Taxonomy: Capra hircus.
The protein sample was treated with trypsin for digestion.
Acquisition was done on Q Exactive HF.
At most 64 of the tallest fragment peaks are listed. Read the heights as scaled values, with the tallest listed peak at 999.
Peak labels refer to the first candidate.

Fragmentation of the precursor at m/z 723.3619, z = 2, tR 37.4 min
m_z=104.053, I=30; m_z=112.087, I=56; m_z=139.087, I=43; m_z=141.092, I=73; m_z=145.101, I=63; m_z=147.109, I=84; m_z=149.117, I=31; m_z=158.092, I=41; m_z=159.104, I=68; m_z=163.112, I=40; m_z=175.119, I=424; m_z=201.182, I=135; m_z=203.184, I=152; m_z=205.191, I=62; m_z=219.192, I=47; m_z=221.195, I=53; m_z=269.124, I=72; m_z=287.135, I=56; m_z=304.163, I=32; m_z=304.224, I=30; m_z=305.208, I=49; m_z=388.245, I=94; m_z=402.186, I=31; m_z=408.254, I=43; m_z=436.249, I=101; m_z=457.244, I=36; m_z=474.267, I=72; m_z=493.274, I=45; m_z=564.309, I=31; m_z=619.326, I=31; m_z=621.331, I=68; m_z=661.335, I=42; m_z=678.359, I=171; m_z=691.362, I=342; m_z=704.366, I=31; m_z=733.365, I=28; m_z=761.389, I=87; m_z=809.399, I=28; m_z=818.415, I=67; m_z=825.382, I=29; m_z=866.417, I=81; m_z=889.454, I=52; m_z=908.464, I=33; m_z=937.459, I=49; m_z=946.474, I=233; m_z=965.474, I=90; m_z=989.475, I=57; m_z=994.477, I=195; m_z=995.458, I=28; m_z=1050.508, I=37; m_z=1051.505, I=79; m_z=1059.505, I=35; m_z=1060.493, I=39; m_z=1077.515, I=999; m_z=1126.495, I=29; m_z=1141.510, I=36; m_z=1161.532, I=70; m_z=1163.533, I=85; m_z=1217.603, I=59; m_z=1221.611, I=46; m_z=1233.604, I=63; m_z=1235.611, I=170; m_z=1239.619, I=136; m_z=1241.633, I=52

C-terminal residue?
It is arginine (R).

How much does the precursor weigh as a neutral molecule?
M = (m/z − 1.00728) × 2 = 1444.709 Da.

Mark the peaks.
175.12: y1, 691.36: p-CH4SO^2, 994.48: y10, 678.36: y6, 761.39: b6-CH4SO, 866.42: y8, 474.27: y4, 621.33: y5, 112.09: imm. R-NH3, 287.14: y2-NH3, 937.46: y9, 661.34: y6-NH3, 158.09: y1-NH3, 457.24: y4-NH3, 908.46: b7-CH4SO, 304.16: y2, 619.33: b4-H2O, 704.37: b5-CH4SO, 104.05: imm. M, 825.38: b6, 809.40: y7

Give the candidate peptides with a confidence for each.
(+304.21)-M(+15.99)GAGMGFGLER [almost certain, 98%]

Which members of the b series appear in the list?
b6.

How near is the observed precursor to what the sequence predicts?
Theoretical m/z 723.3628; mass error -1.2 ppm.